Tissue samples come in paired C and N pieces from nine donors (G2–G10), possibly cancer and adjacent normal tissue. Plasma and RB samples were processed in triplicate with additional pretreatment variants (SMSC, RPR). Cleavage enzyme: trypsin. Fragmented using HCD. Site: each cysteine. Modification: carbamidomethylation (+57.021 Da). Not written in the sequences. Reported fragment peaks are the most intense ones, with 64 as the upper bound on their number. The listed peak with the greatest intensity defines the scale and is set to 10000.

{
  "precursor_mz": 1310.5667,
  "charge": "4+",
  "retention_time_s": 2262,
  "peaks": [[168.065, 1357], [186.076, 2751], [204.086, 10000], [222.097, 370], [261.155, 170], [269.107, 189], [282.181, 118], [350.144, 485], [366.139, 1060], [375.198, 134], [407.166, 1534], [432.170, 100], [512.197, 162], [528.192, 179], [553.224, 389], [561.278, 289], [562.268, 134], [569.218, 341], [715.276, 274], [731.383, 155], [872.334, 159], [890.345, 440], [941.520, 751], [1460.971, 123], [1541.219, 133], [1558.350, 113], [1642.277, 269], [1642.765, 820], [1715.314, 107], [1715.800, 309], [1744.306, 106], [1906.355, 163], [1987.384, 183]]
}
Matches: none found